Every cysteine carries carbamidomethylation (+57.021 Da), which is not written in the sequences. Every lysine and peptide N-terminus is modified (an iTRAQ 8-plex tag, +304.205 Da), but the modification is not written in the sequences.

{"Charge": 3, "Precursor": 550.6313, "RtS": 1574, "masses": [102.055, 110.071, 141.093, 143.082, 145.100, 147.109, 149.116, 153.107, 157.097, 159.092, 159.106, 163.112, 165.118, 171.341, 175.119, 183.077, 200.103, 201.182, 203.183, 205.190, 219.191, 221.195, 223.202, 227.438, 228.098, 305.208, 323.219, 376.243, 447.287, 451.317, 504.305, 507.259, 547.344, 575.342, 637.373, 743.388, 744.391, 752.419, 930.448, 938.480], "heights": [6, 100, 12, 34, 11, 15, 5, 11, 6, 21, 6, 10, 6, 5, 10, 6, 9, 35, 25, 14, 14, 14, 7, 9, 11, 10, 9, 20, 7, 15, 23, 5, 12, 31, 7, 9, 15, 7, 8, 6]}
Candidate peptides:
- AAGAHWDGEK (0.99)
PTMs: only the fixed ones | Share of listed intensity explained: 46% | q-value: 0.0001 | Measured neutral mass: 1648.872 Da | Order not shown by the fragments: G8-E9
Explained peaks:
imm E: 102.055
imm H: 110.071
imm W: 159.092
int. AGA: 200.103
b1: 376.243
b2: 447.287
y1: 451.317
b3: 504.305
b7++: 507.259
a4: 547.344
b4: 575.342
y3: 637.373
y4: 752.419
y5: 938.480

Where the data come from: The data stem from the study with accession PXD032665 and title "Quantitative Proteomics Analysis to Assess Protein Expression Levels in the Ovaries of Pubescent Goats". The origin of the sample is Capra hircus. Experimental condition: strain: Anhui white goat; material: ovary; itraq mix: prepubertal and pubertal ovaries. Digestion protease: trypsin. Which instrument? Q Exactive HF.